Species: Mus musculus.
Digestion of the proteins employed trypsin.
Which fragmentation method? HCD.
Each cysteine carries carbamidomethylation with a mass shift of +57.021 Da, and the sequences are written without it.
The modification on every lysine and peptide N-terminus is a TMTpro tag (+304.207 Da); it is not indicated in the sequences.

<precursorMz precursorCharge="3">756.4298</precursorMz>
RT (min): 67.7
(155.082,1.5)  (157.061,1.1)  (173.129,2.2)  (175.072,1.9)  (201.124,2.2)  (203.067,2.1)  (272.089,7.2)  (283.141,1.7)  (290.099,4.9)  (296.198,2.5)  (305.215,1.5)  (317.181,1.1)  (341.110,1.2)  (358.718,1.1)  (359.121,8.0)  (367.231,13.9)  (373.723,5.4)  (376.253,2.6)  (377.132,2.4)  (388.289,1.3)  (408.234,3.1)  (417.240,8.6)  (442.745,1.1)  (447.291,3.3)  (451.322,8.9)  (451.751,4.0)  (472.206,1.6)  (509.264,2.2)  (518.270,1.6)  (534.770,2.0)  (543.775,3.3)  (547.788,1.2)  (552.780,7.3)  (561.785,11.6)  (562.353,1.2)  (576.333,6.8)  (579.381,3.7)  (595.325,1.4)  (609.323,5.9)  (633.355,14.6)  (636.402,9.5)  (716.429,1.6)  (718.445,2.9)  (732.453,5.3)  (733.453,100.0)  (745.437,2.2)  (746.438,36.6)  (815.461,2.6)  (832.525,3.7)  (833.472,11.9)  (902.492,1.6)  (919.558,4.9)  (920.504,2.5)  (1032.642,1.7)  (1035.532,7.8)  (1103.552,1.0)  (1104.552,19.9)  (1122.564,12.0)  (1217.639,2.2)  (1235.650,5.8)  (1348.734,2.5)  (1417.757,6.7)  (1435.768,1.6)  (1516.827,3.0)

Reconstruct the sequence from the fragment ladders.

With a charge of 3+, the precursor at m/z 756.4298 amounts to 2266.268 Da as a neutral molecule.

y-ion series, C-terminus onward, starting at 19.018 (water plus a proton):
y1 451.322: +432.304 = K(+304.21)
y2 579.381: +128.059 = Q
y3 636.402: +57.021 = G
y4 733.453: +97.051 = P
y5 832.525: +99.072 = V
y6 919.558: +87.033 = S
y7 1032.642: +113.084 = L/I
Gap from the last y ion to MH+: 1234.63 = unidentified residues

The b series goes from the N-terminus, and its starting value is a proton (1.007):
b1 376.253: +375.246 = A with the terminal +304.21
b2 447.291: +71.038 = A
b3 576.333: +129.042 = E
b4 633.355: +57.022 = G
b5 746.438: +113.083 = L/I
b6 833.472: +87.034 = S
b7 920.504: +87.032 = S
b8 1035.532: +115.028 = D
b9 1122.564: +87.032 = S
b10 1235.650: +113.086 = L/I
b11 1348.734: +113.084 = L/I
b12 1435.768: +87.034 = S

Answer: the peptide is AAEGISSDSLLSVPGQK, with calculated mass 2266.267 Da. Caveat: nothing in these steps tells L from I.

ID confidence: 99%
Labelled peaks: [(155.082, "int(PG)"), (157.061, "int(SS-H2O)"), (173.129, "int(IS-CO)"), (175.072, "int(SS)"), (201.124, "int(IS)"), (203.067, "int(SD)"), (272.089, "int(SSD-H2O)"), (283.141, "int(PGQ)"), (290.099, "int(SSD)"), (305.215, "cleaved tag"), (358.718, "y4-NH3^2+"), (367.231, "y4^2+"), (376.253, "b1"), (377.132, "int(SSDS)"), (447.291, "b2"), (451.322, "y1"), (562.353, "y2-NH3"), (576.333, "b3"), (579.381, "y2"), (633.355, "b4"), (636.402, "y3"), (716.429, "y4-NH3"), (718.445, "a5"), (733.453, "y4"), (746.438, "b5"), (815.461, "b6-H2O"), (832.525, "y5"), (833.472, "b6"), (902.492, "b7-H2O"), (919.558, "y6"), (920.504, "b7"), (1032.642, "y7"), (1035.532, "b8"), (1104.552, "b9-H2O"), (1122.564, "b9"), (1217.639, "b10-H2O"), (1235.650, "b10"), (1348.734, "b11"), (1417.757, "b12-H2O"), (1435.768, "b12"), (1516.827, "b13-H2O")]